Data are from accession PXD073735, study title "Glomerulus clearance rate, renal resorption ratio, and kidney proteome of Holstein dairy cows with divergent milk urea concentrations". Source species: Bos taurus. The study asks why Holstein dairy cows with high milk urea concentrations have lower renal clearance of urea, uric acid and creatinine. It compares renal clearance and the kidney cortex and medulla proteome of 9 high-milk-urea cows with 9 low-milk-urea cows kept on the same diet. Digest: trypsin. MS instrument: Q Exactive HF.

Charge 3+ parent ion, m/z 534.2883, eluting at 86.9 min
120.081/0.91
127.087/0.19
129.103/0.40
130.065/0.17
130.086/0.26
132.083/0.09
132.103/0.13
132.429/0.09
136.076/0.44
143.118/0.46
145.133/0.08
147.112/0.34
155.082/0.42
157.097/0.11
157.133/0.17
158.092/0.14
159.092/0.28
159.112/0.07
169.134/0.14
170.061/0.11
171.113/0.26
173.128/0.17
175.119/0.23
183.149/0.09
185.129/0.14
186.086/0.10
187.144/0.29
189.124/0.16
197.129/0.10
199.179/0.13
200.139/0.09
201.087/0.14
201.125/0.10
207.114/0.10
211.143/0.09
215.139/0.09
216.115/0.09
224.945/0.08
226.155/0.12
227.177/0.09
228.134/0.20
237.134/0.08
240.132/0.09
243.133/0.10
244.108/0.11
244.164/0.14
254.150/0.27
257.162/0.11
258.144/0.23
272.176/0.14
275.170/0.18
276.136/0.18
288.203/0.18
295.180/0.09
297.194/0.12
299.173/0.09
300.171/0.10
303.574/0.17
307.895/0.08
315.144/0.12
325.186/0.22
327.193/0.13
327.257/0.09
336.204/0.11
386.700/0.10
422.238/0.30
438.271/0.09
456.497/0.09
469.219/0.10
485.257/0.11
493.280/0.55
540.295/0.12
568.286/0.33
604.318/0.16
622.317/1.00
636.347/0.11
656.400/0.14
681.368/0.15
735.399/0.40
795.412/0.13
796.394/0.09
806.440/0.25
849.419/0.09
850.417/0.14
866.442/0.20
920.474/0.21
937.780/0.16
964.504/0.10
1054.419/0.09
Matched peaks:
- 120.081: Imm-F
- 127.087: a2
- 129.103: y1-H2O
- 130.086: y1-NH3
- 143.118: int. VA-CO
- 147.112: y1
- 155.082: b2
- 157.133: int. AL-CO
- 158.092: int. NA-CO
- 159.092: Imm-W
- 169.134: int. PV-CO
- 171.113: int. VA
- 185.129: int. AL
- 186.086: int. NA
- 197.129: int. PV
- 200.139: int. IN-CO
- 201.087: int. EA
- 215.139: int. LE-CO
- 216.115: int. GW-CO
- 226.155: a3
- 228.134: int. IN
- 243.133: int. LE
- 244.108: int. GW
- 254.150: b3
- 257.162: y2-H2O
- 258.144: y2-NH3
- 272.176: int. WI-CO
- 275.170: y2
- 276.136: int. FQ
- 299.173: int. INA
- 300.171: int. WI
- 315.144: int. AGW
- 325.186: b4
- 422.238: y3
- 493.280: y4
- 568.286: b6
- 622.317: y5
- 681.368: b7
- 735.399: y6
- 795.412: b8
- 806.440: y7
- 849.419: b9-NH3
- 866.442: b9
- 920.474: y8
Putative peptide: GPVAGWINALEAFQK, probability 99%
Modifications: none
Molecular formula: C75H113N19O20
Theoretical neutral mass: 1599.8409 Da
Mass error: +1.3 ppm
Explained intensity: 65%
Cleavages seen: 12 of 14
Protein's organism: Bos taurus
Observed mass: 1599.843 Da
Stretches of unproven order: G1-P2, G5-W6